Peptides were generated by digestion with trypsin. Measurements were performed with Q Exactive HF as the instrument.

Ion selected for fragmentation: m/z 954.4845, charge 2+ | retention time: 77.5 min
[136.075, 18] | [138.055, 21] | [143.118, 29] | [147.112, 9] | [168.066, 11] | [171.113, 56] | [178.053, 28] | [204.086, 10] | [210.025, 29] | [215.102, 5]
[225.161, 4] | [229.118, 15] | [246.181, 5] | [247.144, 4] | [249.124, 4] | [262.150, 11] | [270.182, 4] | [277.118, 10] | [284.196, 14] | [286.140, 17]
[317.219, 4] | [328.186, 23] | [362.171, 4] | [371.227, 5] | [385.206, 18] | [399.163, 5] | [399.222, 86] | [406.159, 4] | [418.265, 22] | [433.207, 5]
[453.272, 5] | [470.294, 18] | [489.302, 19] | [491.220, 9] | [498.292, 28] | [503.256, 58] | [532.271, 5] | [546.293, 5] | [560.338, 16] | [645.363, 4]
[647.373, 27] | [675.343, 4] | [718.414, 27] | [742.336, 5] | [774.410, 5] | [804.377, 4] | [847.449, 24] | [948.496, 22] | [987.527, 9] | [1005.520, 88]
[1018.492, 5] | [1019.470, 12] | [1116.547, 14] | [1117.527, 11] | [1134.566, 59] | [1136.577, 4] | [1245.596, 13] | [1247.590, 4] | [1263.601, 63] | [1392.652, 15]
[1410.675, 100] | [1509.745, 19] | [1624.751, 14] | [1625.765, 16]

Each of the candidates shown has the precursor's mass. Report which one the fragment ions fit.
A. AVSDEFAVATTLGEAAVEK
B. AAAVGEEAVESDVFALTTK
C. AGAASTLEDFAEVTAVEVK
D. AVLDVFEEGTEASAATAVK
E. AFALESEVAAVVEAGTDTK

The answer is D.

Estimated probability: 99%
Ions assigned: 143.12 [a2+]; 147.11 [y1+]; 171.11 [b2+]; 215.10 [internal DV]; 229.12 [internal LD]; 246.18 [y2+]; 247.14 [internal VF]; 249.12 [internal FE-CO]; 277.12 [internal FE]; 284.20 [b3+]; 317.22 [y3+]; 328.19 [internal VLD]; 362.17 [internal DVF]; 371.23 [a4+]; 399.22 [b4+]; 406.16 [internal FEE]; 418.27 [y4+]; 470.29 [a5+]; 489.30 [y5+]; 498.29 [b5+]; 503.26 [y11++]; 560.34 [y6+]; 645.36 [b6+]; 647.37 [y7+]; 718.41 [y8+]; 774.41 [b7+]; 804.38 [y16-NH3++]; 847.45 [y9+]; 948.50 [y10+]; 1005.52 [y11+]; 1116.55 [y12-H2O+]; 1117.53 [y12-NH3+]; 1134.57 [y12+]; 1245.60 [y13-H2O+]; 1263.60 [y13+]; 1392.65 [y14-H2O+]; 1410.68 [y14+]; 1509.75 [y15+]; 1624.75 [y16+]; 1625.77 [y16+ isotope]